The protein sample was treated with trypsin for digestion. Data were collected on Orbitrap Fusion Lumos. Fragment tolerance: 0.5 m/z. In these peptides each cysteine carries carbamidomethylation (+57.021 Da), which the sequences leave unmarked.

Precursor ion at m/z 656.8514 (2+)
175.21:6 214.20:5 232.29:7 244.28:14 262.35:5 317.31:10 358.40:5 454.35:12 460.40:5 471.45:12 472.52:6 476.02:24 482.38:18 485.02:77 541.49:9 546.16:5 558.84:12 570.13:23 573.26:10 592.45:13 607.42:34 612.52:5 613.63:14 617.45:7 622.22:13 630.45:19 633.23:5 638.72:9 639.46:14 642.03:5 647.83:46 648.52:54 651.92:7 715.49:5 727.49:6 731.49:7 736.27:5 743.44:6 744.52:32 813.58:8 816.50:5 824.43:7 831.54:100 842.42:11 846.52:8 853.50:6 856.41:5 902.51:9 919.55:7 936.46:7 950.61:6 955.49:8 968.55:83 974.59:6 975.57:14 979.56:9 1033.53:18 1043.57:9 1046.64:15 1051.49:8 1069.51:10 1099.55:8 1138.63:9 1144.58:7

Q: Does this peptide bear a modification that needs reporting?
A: No, none to report.

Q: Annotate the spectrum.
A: 214.20 -> b3-H2O, 232.29 -> b3, 317.31 -> a4, 454.35 -> a5, 460.40 -> y4, 476.02 -> y9-H2O²⁺, 482.38 -> b5, 485.02 -> y9²⁺, 541.49 -> y10²⁺, 570.13 -> y11²⁺ or b12²⁺, 612.52 -> y6-H2O, 613.63 -> y12²⁺, 630.45 -> y6, 647.83 -> precursor-H2O²⁺, 727.49 -> y7-NH3, 744.52 -> y7, 813.58 -> y8-H2O, 831.54 -> y8, 853.50 -> b9, 936.46 -> b10-H2O, 950.61 -> y9-H2O, 968.55 -> y9, 1138.63 -> b12 or y11

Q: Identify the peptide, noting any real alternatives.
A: SSGIHSNGLTLAR, probability 99%